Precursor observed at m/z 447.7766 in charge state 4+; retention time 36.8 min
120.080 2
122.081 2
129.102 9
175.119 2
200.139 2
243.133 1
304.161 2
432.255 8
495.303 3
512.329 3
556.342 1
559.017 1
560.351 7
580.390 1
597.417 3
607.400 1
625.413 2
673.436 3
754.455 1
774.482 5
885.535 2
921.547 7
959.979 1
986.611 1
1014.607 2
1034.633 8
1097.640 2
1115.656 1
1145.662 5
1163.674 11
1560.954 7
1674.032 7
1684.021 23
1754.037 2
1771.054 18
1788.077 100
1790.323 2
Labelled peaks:
120.08 immonium F
175.12 y1
200.14 a2
304.16 y2
432.26 y3
495.30 b4-NH3
512.33 b4
560.35 y4
597.42 a5
607.40 b5-H2O
625.41 b5
673.44 y5
754.46 b6
774.48 y6
921.55 y7
986.61 a8
1014.61 b8
1034.63 y8
1097.64 b9-H2O
1115.66 b9
1145.66 y9-H2O
1163.67 y9
1560.95 y12
1674.03 y13
1788.08 p
Peptide matches:
1. NLRKIELFTLKKER, probability 99%
Modified residues: none; Molecular formula: C81H142N24O21; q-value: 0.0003; Protein: E3 ubiquitin-protein ligase RNF213 (LOC509283, A0A3Q1LV49); Observed mass: 1787.077 Da

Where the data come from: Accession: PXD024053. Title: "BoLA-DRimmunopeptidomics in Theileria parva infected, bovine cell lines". The sample was obtained from Bos taurus. Immunopeptidomics of Theileria parva-infected bovine lymphocyte cell lines with defined BoLA genotypes, to identify parasite peptides presented by BoLA-I and BoLA-DR as candidate T-cell antigens. These runs hold BoLA-DR (ILA-21) eluted peptides from individual cell lines, split into pooled odd and even HPLC fractions. Protease digestion: not performed.